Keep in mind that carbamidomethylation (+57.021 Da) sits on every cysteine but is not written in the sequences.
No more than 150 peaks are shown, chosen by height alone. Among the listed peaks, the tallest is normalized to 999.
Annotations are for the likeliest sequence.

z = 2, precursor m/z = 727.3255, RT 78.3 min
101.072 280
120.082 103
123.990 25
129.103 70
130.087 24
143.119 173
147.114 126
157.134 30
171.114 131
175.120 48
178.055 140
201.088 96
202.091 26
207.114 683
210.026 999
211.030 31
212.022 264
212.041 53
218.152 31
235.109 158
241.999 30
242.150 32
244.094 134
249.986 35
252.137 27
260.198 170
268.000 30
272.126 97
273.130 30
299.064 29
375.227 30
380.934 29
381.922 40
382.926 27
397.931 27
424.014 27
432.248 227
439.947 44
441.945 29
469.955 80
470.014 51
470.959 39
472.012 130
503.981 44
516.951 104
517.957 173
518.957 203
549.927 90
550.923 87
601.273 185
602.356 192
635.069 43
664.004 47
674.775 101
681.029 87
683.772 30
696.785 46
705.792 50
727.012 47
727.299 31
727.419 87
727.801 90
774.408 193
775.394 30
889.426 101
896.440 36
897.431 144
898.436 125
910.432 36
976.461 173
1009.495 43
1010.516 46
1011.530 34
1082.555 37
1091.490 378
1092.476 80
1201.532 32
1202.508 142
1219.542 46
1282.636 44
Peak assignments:
m/z 101.072: imm. Q
m/z 120.082: imm. F
m/z 129.103: y1-H2O
m/z 130.087: y1-NH3
m/z 147.114: y1
m/z 207.114: a2
m/z 235.109: b2
m/z 260.198: y2
m/z 375.227: y3
m/z 432.248: y4
m/z 601.273: y12-H2O²⁺
m/z 602.356: y6
m/z 774.408: y8
m/z 889.426: y9
m/z 976.461: y10
m/z 1091.490: y11
m/z 1201.532: y12-H2O
m/z 1202.508: y12-NH3
m/z 1219.542: y12
Likeliest peptide: SFQDSN[Deamidated]GDGIGDLK
Confidence in the match: 0.98
Formula: C60H92N16O26 | Calculated mass: 1452.6369 Da | Mass error: -0.3 ppm | Intensity explained: 40% | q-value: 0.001

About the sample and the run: The sample was digested using trypsin. The peptides were measured on Q Exactive.